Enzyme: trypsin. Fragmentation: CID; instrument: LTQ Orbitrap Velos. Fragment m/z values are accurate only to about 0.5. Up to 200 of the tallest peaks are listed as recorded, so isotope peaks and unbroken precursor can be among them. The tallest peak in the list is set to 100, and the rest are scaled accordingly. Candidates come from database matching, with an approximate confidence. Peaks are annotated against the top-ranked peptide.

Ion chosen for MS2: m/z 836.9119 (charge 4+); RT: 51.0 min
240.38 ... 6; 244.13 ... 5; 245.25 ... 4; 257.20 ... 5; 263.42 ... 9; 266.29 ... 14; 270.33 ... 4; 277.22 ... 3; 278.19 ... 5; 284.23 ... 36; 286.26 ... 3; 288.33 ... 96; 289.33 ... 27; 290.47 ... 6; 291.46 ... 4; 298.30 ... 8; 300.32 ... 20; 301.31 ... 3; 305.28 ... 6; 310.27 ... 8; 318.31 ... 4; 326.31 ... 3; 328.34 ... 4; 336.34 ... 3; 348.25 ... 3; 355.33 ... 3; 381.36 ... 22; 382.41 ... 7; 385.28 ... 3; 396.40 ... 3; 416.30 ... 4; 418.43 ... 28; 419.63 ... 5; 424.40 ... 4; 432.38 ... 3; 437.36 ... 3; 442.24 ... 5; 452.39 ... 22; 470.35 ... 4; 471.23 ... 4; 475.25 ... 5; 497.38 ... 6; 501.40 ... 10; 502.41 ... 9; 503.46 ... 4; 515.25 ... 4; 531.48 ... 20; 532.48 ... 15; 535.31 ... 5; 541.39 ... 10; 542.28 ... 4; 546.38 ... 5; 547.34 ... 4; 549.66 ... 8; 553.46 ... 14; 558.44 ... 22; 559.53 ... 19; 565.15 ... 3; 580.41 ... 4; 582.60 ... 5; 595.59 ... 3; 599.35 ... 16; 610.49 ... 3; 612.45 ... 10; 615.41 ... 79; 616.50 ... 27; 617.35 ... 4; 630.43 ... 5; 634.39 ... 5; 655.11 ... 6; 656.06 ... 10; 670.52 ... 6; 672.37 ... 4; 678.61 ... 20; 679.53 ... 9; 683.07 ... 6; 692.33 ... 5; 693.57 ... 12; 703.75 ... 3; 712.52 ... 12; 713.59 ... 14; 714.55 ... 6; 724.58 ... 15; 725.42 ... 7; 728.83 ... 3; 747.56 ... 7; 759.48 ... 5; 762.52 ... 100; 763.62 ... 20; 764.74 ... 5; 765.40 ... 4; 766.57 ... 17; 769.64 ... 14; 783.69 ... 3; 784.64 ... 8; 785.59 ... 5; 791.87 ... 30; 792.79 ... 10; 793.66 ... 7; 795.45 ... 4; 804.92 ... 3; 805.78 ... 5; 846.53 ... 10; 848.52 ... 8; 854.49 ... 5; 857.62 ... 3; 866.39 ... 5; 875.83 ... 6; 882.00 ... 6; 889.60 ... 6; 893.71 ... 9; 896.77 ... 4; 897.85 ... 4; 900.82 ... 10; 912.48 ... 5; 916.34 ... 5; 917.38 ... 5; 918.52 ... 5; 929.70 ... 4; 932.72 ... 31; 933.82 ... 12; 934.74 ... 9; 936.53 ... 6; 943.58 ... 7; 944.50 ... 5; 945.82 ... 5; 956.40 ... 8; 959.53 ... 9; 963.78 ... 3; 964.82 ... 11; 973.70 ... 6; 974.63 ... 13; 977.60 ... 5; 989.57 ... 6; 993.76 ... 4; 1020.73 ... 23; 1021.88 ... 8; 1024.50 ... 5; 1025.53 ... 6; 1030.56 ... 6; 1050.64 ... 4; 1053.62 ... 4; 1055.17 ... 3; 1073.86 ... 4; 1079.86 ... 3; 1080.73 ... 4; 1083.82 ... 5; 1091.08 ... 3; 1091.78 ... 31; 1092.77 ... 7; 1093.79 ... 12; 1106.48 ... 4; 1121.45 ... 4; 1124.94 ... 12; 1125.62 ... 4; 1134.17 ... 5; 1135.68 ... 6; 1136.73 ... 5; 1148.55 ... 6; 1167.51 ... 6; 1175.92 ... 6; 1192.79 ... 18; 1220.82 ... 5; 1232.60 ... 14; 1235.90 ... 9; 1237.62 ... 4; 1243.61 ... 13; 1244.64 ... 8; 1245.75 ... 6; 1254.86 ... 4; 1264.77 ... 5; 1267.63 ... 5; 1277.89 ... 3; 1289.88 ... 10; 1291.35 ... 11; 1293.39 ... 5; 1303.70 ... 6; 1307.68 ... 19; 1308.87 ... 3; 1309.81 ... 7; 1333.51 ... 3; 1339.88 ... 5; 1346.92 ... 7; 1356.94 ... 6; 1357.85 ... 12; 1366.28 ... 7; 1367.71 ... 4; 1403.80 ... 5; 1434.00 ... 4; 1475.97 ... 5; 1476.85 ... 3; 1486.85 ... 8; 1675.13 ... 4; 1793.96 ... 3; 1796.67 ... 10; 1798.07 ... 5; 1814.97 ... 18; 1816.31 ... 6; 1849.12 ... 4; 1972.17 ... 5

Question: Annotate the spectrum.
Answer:
  288.33 y2+ +IR
  501.40 y4+ +NV
  558.44 y5+ +G
  615.41 y6+ +G
  762.52 y7+ +F
  932.72 y9+ +IG
  418.43 b1+ +[iTRAQ8plex]-I
  531.48 b2+ +I
  266.29 b2++
  678.61 b3+ +M[Oxidation]
  848.52 b5+ +IG
  1020.73 b7+ +DG
  1091.78 b8+ +A
  1192.79 b9+ +T
  1307.68 b10+ +D
  1814.97 b14+
  270.33 y2-H2O+
  541.39 y5-NH3+
  1289.88 b10-H2O+
  542.28 y5-NH3+ isotope
  616.50 y6+ isotope
  679.53 b3+ isotope
  763.62 y7+ isotope
  933.82 y9+ isotope
  1021.88 b7+ isotope
  1092.77 b8+ isotope
  1308.87 b10+ isotope

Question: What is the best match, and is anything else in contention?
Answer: [iTRAQ8plex]-IIM[Oxidation]IGDGATDM[Oxidation]EAC[Carbamidomethyl]PPADAFIGFGGNVIR
Chance of being right: 0.98

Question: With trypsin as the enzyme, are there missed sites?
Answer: Missed sites: 0.